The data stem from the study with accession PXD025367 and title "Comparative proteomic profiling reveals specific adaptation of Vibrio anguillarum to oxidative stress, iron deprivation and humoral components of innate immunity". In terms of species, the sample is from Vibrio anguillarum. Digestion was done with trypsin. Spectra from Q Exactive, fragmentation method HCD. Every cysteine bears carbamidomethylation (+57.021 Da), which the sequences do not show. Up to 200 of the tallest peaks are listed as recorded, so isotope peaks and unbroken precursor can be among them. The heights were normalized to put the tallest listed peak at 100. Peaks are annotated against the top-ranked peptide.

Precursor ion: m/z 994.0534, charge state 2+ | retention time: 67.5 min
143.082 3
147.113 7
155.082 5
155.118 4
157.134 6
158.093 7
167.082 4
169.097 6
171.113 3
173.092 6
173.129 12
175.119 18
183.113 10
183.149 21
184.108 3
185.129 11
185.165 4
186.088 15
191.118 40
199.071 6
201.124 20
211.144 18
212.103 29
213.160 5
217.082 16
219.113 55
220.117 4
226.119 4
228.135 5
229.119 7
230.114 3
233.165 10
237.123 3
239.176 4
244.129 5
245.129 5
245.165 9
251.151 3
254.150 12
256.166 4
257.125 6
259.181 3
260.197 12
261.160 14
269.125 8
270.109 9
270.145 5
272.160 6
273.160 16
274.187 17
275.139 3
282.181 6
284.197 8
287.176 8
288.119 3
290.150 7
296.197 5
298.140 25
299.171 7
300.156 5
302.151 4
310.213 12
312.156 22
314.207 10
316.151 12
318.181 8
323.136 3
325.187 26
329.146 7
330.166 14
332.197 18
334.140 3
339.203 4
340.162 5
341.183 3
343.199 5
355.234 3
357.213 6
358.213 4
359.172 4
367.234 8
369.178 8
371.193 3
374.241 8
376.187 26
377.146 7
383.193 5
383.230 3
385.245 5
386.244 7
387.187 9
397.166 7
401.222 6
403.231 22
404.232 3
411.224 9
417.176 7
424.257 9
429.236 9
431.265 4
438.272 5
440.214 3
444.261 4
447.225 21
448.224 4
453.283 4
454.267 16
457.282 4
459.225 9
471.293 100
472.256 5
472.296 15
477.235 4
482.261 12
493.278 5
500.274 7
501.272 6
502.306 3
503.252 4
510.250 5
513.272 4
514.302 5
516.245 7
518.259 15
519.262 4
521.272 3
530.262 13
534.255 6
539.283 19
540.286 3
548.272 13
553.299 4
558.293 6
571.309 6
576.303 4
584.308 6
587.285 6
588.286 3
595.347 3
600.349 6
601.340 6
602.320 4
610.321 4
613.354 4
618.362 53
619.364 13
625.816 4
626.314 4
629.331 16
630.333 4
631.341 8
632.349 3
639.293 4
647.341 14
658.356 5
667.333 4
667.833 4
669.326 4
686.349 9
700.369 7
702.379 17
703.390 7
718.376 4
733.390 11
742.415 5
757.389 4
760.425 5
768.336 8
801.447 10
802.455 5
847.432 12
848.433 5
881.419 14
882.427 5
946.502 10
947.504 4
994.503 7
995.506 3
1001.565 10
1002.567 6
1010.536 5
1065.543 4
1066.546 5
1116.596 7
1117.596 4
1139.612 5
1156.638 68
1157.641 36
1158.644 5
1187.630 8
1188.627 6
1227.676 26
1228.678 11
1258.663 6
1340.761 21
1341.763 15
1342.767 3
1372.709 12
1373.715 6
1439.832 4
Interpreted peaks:
147.113 → y1
260.197 → y2
374.241 → y3
471.293 → y4
618.362 → y5
733.390 → y6
847.432 → y7
946.502 → y8
1156.638 → y10
1227.676 → y11
1340.761 → y12
1439.832 → y13
219.113 → b2
332.197 → b3
447.225 → b4
548.272 → b5
647.341 → b6
760.425 → b7
357.213 → y3-NH3
453.283 → y4-H2O
454.267 → y4-NH3
601.340 → y5-NH3
1139.612 → y10-NH3
530.262 → b5-H2O
629.331 → b6-H2O
742.415 → b7-H2O
191.118 → a2
282.181 → LAP internal
284.197 → VLA internal
296.197 → TVL-H2O internal
298.140 → DTV-H2O internal
310.213 → PIV internal
312.156 → LDT-H2O internal
314.207 → TVL internal
316.151 → DTV internal
325.187 → PNL internal
329.146 → VND internal
330.166 → LDT internal
359.172 → FPN internal
376.187 → FLD internal
377.146 → NDF internal
385.245 → TVLA internal
424.257 → PIVN internal
429.236 → LDTV internal
472.256 → FPNL internal
477.235 → FLDT internal
539.283 → PIVND internal
686.349 → PIVNDF internal
220.117 → b2 isotope
448.224 → b4 isotope
472.296 → y4 isotope
540.286 → PIVND internal isotope
619.364 → y5 isotope
630.333 → b6-H2O isotope
848.433 → y7 isotope
947.504 → y8 isotope
1157.641 → y10 isotope
1158.644 → y10 2nd isotope
1228.678 → y11 isotope
1341.763 → y12 isotope
1342.767 → y12 2nd isotope
Candidates, best first:
#1 AFLDTVLAPIVNDFPNLK, probability 99%
Molecular formula: C94H147N21O26
Intensity explained: 50%
Bonds covered: 15 of 17
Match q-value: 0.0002
Protein: Dihydroorotase (pyrC, A0AAW4AQE6)
Residues: 151-168
Organism: Vibrio anguillarum
Observed mass: 1986.092 Da